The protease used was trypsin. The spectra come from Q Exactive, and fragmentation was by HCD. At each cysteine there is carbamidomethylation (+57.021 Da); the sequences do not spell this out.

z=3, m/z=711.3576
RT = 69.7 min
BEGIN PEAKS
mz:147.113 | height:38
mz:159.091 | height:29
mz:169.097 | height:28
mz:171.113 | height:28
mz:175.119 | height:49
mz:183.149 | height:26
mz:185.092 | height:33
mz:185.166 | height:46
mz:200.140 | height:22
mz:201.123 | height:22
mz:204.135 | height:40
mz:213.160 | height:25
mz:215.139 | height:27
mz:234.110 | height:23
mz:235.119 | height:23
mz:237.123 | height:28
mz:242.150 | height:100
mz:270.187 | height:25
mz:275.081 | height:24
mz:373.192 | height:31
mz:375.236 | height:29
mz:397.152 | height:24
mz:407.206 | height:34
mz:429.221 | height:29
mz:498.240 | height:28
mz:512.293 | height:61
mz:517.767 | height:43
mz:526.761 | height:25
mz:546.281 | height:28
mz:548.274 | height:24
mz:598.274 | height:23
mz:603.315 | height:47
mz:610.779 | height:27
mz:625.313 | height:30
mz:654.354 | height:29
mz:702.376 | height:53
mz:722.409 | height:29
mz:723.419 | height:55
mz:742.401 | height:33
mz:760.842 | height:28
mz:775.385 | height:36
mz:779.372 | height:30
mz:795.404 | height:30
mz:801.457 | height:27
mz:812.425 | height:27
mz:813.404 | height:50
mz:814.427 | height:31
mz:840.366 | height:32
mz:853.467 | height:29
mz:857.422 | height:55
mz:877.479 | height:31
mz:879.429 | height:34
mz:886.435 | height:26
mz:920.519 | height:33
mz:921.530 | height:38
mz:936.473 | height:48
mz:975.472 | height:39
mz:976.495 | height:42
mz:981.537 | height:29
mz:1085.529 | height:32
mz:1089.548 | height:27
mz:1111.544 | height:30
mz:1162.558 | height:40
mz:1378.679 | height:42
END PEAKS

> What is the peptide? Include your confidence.
- RPEDTLTYADLDMVHLSR (almost certain, 99%)

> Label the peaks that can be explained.
  175.12 y1+
  375.24 y3+
  407.21 b7++
  429.22 y7++
  498.24 b4+
  512.29 y4+
  742.40 y6+
  795.40 b7-H2O+
  813.40 b7+
  857.42 y7+
  879.43 b15++
  1085.53 y9+
  1162.56 b10+

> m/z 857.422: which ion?
The m/z 857.422 peak is y7+, meaning the last 7 residues (DMVHLSR), charge 1+.

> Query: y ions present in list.
y1, y3, y4, y6, y7 and y9.